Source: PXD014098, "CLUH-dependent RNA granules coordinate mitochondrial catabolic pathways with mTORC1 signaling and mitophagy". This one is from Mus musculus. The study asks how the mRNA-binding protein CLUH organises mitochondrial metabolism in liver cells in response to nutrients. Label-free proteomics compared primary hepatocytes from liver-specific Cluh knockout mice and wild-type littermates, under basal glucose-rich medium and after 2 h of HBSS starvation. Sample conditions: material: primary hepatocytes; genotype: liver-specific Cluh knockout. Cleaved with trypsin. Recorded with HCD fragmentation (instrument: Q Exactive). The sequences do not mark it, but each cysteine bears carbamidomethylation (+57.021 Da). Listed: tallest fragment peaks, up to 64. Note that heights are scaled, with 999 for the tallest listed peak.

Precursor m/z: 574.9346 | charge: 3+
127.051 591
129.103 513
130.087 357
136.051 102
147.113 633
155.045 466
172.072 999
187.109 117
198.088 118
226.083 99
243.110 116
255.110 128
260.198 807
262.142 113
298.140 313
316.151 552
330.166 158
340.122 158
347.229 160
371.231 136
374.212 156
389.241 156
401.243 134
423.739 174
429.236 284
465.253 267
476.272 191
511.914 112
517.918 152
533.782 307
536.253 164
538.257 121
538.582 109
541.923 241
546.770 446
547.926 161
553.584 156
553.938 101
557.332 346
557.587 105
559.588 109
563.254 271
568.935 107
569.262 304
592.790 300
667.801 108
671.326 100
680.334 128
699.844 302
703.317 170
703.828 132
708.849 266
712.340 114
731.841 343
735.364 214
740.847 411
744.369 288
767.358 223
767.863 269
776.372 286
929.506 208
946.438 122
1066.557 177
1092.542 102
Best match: GNAGGM(ox)H(ox)HHRINFDK (confidence 0.75)
Measured neutral mass: 1721.782 Da
Peak identities:
127.051 591 none
129.103 513 y1-H2O
130.087 357 y1-NH3
136.051 102 none
147.113 633 y1
155.045 466 b2-NH3
172.072 999 b2
187.109 117 none
198.088 118 none
226.083 99 b3-NH3
243.110 116 b3
255.110 128 none
260.198 807 none
262.142 113 y2
298.140 313 none
316.151 552 none
330.166 158 none
340.122 158 b5-NH3
347.229 160 none
371.231 136 none
374.212 156 none
389.241 156 none
401.243 134 none
423.739 174 none
429.236 284 none
465.253 267 y7++
476.272 191 none
511.914 112 none
517.918 152 y13+++
533.782 307 y8++
536.253 164 none
538.257 121 none
538.582 109 none
541.923 241 none
546.770 446 none
547.926 161 none
553.584 156 none
553.938 101 none
557.332 346 none
557.587 105 none
559.588 109 none
563.254 271 none
568.935 107 precursor-H2O+++
569.262 304 precursor-NH3+++
592.790 300 none
667.801 108 none
671.326 100 none
680.334 128 none
699.844 302 none
703.317 170 none
703.828 132 y11-NH3++
708.849 266 y12-CH4SO++
712.340 114 y11++
731.841 343 y12-H2O++
735.364 214 none
740.847 411 y12++
744.369 288 y13-CH4SO++
767.358 223 y13-H2O++
767.863 269 y13-NH3++
776.372 286 y13++
929.506 208 y7
946.438 122 none
1066.557 177 y8
1092.542 102 none